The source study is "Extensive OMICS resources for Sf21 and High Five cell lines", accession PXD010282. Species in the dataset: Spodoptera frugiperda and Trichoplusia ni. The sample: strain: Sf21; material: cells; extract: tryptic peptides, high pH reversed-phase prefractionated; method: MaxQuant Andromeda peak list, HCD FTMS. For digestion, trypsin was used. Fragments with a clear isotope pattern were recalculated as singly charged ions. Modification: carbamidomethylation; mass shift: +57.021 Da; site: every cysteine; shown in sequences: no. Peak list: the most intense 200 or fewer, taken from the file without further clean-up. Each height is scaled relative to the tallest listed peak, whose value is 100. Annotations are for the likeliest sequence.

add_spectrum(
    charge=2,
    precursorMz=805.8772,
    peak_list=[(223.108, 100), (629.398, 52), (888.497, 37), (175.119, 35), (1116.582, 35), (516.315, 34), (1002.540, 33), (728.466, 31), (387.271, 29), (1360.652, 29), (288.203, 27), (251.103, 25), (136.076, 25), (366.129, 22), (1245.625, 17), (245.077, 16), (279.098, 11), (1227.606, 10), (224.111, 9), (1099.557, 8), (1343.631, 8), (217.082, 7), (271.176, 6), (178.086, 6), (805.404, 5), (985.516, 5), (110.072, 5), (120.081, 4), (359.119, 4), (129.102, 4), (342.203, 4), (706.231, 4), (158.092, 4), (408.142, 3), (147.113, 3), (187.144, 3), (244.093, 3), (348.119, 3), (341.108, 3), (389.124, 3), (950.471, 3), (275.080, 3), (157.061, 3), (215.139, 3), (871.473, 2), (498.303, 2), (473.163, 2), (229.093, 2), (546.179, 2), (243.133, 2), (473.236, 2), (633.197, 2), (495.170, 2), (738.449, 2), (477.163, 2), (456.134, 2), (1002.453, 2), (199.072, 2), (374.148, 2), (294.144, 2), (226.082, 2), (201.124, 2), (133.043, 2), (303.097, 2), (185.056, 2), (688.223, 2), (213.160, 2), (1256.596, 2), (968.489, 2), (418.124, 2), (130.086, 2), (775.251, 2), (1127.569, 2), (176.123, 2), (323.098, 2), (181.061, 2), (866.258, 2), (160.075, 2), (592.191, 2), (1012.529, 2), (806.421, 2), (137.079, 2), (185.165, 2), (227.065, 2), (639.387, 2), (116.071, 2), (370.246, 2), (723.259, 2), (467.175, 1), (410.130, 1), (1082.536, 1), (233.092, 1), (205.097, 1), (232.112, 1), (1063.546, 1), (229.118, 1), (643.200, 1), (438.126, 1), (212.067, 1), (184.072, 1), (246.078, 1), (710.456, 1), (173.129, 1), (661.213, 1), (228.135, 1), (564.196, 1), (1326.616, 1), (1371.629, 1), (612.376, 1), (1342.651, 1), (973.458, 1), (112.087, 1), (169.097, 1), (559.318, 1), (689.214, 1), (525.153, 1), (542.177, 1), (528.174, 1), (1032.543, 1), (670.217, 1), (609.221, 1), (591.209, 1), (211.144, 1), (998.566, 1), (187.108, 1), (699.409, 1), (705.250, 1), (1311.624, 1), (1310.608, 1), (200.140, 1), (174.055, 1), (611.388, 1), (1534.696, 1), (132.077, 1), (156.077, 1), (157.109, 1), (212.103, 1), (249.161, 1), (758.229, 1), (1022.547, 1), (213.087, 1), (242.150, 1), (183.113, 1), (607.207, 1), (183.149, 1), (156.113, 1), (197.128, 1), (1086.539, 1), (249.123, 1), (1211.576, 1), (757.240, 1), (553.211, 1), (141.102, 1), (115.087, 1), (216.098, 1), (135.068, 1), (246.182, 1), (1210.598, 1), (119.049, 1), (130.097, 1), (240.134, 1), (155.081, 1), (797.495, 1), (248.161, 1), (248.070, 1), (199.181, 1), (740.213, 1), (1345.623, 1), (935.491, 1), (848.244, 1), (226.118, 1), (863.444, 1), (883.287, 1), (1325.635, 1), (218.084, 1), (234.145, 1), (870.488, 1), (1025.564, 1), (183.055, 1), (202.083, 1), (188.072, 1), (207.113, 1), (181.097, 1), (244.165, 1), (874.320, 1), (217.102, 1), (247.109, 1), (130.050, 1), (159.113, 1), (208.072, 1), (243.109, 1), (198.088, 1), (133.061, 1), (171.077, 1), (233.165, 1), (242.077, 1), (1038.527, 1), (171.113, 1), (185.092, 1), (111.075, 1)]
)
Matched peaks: y1 175.119, y2 288.203, y3 387.271, y4 516.315, y5 629.398, y6 728.466, y7 888.497, y8 1002.540, y9 1116.582, y10 1245.625, y11 1360.652, b2 251.103, b3 366.129, b4 495.170, b5 609.221, b6 723.259, b7 883.287, y1-H2O 157.109, y1-NH3 158.092, y2-NH3 271.176, y3-NH3 370.246, y4-H2O 498.303, y5-H2O 611.388, y5-NH3 612.376, y6-H2O 710.456, y7-H2O 870.488, y7-NH3 871.473, y8-NH3 985.516, y9-NH3 1099.557, y10-H2O 1227.606, y11-H2O 1342.651, y11-NH3 1343.631, b2-H2O 233.092, b3-H2O 348.119, b4-H2O 477.163, b5-H2O 591.209, b5-NH3 592.191, b6-H2O 705.250, b6-NH3 706.231, b7-NH3 866.258, a2 223.108, a4 467.175, int VL-CO 185.165, int EV-CO 201.124, int VL 213.160, int LE-CO 215.139, int EN-CO 216.098, int DE-CO 217.082, int EN-H2O 226.082, int DE-H2O 227.065, int NN 229.093, int EV 229.118, int LE 243.133, int EN 244.093, int DE 245.077, int NC 275.080, int YD 279.098, int DEN-H2O 341.108, int VLE 342.203, int DEN 359.119, int NCV 374.148, int NNC 389.124, int YDE 408.142, int DENN 473.163, R-NH3 immonium 112.087, C(cam) immonium 133.043, Y immonium 136.076, Y immonium M+1 137.079, y1 M+1 176.123, int DE-CO M+1 218.084, a2 M+1 224.111, int DE M+1 246.078
Best match: SYDENNCVLEVLR
Reliability: 99%
PTMs: only the fixed ones; Formula: C67H107N19O25S; Calculated monoisotopic mass: 1609.7406 Da; Precursor mass error: -0.5 ppm; Backbone bonds with an ion: 11 of 12; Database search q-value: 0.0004